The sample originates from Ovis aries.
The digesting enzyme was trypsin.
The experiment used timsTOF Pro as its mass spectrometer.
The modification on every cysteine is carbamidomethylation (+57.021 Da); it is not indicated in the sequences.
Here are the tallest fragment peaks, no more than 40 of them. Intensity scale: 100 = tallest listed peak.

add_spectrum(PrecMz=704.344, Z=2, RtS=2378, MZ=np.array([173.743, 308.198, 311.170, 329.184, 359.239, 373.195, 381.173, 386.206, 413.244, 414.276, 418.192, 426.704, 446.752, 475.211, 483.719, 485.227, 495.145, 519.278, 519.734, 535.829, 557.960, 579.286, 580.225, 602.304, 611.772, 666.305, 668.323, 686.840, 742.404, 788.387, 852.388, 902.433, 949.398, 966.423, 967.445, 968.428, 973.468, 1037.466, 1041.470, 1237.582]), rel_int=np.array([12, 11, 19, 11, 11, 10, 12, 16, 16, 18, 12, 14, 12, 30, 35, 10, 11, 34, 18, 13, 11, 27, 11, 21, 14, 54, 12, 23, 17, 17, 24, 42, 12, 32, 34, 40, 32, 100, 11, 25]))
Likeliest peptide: GISLANWM[Oxidation]CLAR
Match probability: 0.99
Lower-ranked matches: none
Chemical formula: C60H98N18O17S2
Precursor neutral mass: 1406.673 Da
Order not fixed by the main ion series: G1-I2, S3-L4, L10-R12
Fragment annotation:
359.239 y3
386.206 internal-SLAN
426.704 y6^2+
475.211 y7-NH3^2+
483.719 y7^2+
519.278 y4
602.304 y5-CH4SO
666.305 y5
788.387 y6-CH4SO
852.388 y6
902.433 y7-CH4SO
949.398 y7-NH3
966.423 y7
973.468 y8-CH4SO
1037.466 y8
1237.582 y10